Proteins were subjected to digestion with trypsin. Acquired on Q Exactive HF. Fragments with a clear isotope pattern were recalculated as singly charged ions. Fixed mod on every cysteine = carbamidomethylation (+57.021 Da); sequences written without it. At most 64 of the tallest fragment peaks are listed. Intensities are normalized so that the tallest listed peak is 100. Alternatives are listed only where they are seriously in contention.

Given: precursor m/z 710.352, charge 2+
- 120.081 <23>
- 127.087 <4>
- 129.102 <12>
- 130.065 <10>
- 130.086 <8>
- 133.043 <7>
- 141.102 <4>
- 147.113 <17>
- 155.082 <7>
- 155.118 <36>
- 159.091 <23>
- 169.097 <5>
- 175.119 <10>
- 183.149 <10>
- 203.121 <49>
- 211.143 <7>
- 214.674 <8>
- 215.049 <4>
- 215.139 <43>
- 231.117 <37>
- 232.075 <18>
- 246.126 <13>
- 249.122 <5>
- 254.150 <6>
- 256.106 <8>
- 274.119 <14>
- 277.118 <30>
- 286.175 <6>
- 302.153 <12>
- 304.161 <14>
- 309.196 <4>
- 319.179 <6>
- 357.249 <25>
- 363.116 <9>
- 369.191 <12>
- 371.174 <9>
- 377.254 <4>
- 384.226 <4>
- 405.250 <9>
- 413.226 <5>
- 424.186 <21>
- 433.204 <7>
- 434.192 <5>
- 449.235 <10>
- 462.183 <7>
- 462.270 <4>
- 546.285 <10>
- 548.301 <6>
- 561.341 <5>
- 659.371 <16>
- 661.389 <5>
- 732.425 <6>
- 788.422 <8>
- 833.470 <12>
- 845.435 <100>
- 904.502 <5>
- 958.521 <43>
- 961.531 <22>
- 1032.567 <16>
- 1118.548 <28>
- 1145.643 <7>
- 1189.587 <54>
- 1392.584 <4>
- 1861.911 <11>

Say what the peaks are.
175.119 y1
304.161 y2
433.204 y3
546.285 y4
659.371 y5
788.422 y6
845.435 y7
958.521 y8
1118.548 y9
1189.587 y10
231.117 b2
302.153 b3
462.183 b4
203.121 a2
434.192 a4
232.075 internal AC
246.126 internal CI-CO
274.119 internal CI
363.116 internal MAC
133.043 imm C(cam)

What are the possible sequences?
VMACIGELLEER (very strong)